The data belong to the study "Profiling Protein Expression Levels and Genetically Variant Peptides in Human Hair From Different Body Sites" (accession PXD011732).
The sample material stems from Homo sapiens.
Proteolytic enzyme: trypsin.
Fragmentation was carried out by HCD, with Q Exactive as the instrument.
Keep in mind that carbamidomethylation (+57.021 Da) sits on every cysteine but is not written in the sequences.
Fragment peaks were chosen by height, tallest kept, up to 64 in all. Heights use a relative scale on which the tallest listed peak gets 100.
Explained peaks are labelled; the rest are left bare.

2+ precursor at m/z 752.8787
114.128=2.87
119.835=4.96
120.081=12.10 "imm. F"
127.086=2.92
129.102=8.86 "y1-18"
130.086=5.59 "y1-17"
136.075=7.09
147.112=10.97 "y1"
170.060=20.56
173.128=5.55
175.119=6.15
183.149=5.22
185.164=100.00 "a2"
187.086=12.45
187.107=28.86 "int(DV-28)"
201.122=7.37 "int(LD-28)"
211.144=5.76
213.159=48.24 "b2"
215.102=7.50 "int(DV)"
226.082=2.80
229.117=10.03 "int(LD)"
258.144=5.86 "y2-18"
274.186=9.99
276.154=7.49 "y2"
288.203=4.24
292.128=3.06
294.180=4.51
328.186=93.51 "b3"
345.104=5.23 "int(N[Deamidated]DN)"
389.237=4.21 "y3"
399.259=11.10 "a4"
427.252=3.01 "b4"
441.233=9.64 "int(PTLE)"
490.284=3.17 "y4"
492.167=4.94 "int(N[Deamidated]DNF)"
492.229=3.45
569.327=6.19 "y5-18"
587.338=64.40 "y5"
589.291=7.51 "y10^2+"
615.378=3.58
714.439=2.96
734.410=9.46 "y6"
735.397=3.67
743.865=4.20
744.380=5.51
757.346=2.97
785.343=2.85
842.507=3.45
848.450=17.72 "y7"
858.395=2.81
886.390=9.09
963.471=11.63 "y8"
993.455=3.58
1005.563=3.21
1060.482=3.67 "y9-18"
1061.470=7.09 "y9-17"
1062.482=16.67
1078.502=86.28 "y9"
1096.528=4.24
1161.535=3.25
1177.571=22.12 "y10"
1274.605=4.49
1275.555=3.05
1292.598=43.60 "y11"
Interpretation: VLDVN[Deamidated]DNFPTLEK [99%]
Mods: deamidation on N5
Elemental formula: C67H105N15O24
Explained intensity: 79%
Bonds covered: 11 of 12
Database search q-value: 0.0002
Taxon: Homo sapiens
Neutral mass: 1503.743 Da